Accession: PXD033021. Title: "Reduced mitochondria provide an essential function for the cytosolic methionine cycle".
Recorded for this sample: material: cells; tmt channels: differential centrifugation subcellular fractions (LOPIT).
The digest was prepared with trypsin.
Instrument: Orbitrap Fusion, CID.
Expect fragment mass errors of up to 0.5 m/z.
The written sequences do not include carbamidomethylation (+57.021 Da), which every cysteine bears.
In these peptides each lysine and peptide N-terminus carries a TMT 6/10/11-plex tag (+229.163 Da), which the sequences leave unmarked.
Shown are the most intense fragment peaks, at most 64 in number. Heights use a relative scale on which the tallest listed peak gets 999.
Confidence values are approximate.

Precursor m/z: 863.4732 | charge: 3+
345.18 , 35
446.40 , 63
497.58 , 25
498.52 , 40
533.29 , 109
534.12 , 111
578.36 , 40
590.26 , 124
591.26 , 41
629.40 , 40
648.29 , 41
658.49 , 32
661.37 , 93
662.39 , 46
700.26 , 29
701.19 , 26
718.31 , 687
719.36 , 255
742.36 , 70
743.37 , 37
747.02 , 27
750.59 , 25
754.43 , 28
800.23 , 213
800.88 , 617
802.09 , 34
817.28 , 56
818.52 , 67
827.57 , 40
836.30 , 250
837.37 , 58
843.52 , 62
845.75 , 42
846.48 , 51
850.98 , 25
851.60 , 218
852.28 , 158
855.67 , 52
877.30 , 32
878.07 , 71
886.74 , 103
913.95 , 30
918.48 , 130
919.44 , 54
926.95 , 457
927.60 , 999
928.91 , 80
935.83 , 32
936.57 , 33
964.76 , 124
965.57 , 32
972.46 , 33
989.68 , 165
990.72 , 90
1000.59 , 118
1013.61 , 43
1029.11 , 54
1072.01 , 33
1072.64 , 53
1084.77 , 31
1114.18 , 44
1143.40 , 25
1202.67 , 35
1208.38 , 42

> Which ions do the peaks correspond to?
y(3) = 345.18 | y(4) = 446.40 | y(5) = 533.29 | y(6) = 590.26 | y(7) = 661.37 | y(8) = 718.31 | y(10) = 918.48 | y(11) = 989.68 | y(13) = 1202.67 | b(5) = 629.40 | b(6) = 742.36 | b(7) = 855.67 | b(9) = 1013.61 | b(10) = 1084.77 | b(15)++ = 800.88 | b(16)++ = 836.30 | b(17)++ = 886.74 | b(19)++ = 964.76 | b(18)-H2O++ = 926.95 | y(6) M+1 = 591.26 | y(7) M+1 = 662.39 | y(8) M+1 = 719.36 | b(6) M+1 = 743.37 | y(10) M+1 = 919.44 | y(11) M+1 = 990.72

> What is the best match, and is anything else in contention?
AGATVLLGTAACANVATVGAGSTGLR (confidence 99%)

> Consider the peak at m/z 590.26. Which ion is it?
Ion: y(6). m/z: 590.26. Corresponds to the last 6 residues (GSTGLR), charge 1+.